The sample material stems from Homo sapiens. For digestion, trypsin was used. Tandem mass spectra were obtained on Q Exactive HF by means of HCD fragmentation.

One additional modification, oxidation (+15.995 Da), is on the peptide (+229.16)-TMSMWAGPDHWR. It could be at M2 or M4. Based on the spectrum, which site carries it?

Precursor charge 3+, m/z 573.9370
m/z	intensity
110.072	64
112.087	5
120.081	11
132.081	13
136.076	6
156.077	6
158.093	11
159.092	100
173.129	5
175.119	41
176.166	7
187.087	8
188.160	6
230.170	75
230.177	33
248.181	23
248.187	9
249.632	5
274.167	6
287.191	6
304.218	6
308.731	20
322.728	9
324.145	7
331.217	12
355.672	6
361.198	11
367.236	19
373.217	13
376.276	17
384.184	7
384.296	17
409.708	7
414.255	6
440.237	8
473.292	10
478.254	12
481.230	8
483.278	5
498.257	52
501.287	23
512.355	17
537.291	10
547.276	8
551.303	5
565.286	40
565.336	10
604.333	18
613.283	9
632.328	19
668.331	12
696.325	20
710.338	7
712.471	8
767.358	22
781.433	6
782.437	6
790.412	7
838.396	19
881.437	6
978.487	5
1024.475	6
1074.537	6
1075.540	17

The residue carrying it is M2: (+229.16)-TM(+15.99)SMWAGPDHWR. Take b2 at 478.254 and b3 at 565.286: this evidence fits M2 and not M4.

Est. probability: 0.99
Annotation: 159.09 [imm. W] | 230.17 [tag ion] | 110.07 [imm. H] | 498.26 [y3] | 175.12 [y1] | 565.29 [b3] | 501.29 [b3-CH4SO] | 767.36 [y6] | 696.33 [b4] | 632.33 [b4-CH4SO] | 838.40 [y7] | 331.22 [b1] | 478.25 [b2] | 668.33 [a4] | 361.20 [y2] | 158.09 [y1-NH3] | 537.29 [a3] | 613.28 [y4] | 481.23 [y3-NH3] | 547.28 [b3-H2O] | 710.34 [y5] | 384.18 [y6(2+)] | 324.15 [internal HW] | 355.67 [y5(2+)] | 414.26 [b2-CH4SO] | 1024.48 [y8] | 249.63 [y3(2+)] | 112.09 [imm. R-NH3]